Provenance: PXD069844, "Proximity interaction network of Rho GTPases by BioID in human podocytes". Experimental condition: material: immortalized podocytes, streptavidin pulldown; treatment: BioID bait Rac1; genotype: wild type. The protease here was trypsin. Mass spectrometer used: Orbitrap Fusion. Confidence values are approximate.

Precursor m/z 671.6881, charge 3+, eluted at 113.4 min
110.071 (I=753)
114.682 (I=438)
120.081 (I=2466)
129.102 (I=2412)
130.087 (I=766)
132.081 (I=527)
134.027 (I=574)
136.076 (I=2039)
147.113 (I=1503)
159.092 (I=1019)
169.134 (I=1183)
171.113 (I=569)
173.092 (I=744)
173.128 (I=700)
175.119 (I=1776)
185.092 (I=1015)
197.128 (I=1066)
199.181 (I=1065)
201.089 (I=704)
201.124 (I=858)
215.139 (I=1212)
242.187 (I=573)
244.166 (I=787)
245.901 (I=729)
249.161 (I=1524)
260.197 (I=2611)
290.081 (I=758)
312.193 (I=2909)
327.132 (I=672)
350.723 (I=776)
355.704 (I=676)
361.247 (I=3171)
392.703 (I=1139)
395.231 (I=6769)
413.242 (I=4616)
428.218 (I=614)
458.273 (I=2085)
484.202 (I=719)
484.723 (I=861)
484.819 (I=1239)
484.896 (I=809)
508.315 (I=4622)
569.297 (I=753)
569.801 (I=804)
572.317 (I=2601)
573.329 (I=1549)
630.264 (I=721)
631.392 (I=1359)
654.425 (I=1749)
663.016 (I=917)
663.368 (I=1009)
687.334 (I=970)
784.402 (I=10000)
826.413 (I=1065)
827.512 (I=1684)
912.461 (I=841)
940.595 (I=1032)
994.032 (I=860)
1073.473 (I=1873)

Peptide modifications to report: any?
Yes (carboxymethylation on C9).

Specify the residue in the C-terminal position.
Arginine, written R.

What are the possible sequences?
LKELFPVLC(+58.01)QPDNPSVR
How sure: high

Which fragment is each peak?
175.119 y1, 458.273 y4, 572.317 y5, 687.334 y6, 784.402 y7, 392.703 y7(2+), 912.461 y8, 1073.473 y9, 242.187 b2, 631.392 b5, 827.512 b7, 940.595 b8, 327.132 int(PDN), 120.081 Imm-F

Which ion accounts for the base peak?
The ion y7 accounts for m/z 784.402: the last 7 residues (PDNPSVR), charge 1+.

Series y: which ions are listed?
y1, y4, y5, y6, y7, y8 and y9.

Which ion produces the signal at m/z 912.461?
The peak at m/z 912.461 belongs to y8, i.e. the last 8 residues (QPDNPSVR), charge 1+.